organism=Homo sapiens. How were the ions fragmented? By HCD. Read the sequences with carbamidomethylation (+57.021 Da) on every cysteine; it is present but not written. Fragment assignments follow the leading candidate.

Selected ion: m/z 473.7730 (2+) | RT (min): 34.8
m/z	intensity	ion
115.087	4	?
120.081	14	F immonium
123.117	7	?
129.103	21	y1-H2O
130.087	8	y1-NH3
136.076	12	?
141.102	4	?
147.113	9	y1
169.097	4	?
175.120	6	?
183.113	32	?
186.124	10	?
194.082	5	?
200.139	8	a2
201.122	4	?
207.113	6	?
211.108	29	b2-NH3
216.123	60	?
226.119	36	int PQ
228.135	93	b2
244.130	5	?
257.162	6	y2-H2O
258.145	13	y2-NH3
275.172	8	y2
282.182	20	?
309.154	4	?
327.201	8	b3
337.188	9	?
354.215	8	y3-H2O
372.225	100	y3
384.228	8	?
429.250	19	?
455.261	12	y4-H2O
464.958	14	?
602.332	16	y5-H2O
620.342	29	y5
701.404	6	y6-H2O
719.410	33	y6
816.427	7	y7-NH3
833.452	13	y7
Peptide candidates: {"LNVFTPQK": "99%"}
Molecular formula: C44H71N11O12; Bonds covered: 6 of 7; Neutral mass: 945.531 Da; Order not fixed by the main ion series: F4-T5